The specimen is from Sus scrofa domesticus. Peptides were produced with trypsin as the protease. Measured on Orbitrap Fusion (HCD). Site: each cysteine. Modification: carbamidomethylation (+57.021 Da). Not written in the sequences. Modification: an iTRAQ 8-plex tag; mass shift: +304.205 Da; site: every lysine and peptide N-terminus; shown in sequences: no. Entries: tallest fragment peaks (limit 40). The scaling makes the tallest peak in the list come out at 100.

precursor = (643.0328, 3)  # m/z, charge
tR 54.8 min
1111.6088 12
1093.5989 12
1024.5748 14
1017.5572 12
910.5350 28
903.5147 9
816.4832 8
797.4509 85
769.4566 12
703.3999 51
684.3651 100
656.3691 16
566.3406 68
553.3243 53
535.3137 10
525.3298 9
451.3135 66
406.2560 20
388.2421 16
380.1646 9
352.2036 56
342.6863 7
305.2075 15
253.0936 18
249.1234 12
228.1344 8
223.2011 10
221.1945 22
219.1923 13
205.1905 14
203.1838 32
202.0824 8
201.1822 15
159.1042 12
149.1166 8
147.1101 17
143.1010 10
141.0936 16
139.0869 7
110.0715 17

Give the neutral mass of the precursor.
That works out to 1926.077 Da: (m/z − 1.00728) × 3.

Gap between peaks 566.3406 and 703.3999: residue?
Observed 137.0593, residue mass 137.0589, matched to histidine (H).

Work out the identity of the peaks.
immonium H 110.0715
int(NS) 202.0824
int(IN) 228.1344
int(HD) 253.0936
y(3)++ 352.2036
b(1) 406.2560
y(1) 451.3135
a(2) 525.3298
b(2)-H2O 535.3137
b(2) 553.3243
y(2) 566.3406
a(3) 656.3691
b(3) 684.3651
y(3) 703.3999
a(4) 769.4566
b(4) 797.4509
y(4) 816.4832
y(5) 903.5147
b(5) 910.5350
y(6) 1017.5572
b(6) 1024.5748
b(7)-H2O 1093.5989
b(7) 1111.6088

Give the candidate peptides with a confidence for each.
TFMLINSLHDK (near certain)

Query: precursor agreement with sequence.
The m/z calculates to 643.0359, so the error is -4.8 ppm.

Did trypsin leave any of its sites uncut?
No missed sites.

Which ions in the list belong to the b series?
b1, b2, b3, b4, b5, b6 and b7.

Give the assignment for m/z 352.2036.
At m/z 352.2036: y(3)++, corresponding to the last 3 residues (HDK), charge 2+.